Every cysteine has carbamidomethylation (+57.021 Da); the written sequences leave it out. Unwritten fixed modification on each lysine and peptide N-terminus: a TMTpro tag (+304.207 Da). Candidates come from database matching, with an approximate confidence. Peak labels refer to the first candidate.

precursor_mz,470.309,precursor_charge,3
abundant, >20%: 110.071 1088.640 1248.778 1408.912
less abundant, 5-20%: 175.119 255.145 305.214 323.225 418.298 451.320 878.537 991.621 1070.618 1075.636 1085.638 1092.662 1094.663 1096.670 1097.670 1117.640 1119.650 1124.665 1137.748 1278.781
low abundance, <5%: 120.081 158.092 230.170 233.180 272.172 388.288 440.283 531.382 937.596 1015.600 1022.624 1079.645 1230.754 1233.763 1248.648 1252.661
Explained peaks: 175.119 -> y1, 272.172 -> y2, 878.537 -> y5, 991.621 -> y6, 418.298 -> b1, 531.382 -> b2, 1137.748 -> b5, 158.092 -> y1-NH3, 255.145 -> y2-NH3, 1408.912 -> precursor, 305.214 -> whole tag
Candidate peptides:
- LLSSKPR: 90%
Modified residues: only the fixed ones
Theoretical neutral mass: 1407.9059 Da
Intensity explained: 22%
Protein's organism: Rattus norvegicus
Neutral mass: 1407.905 Da
Order not fixed by the main ion series: S3-K5

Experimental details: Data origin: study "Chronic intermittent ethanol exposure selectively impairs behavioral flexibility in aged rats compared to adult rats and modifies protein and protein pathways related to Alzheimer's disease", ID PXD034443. Sample organism: Rattus norvegicus. The sample: material: hippocampus; time: aged (70 weeks old at start); tmt mix: ethanol gavage and water gavage rats; fraction: 24. The sample was digested using trypsin. Acquired on Q Exactive HF.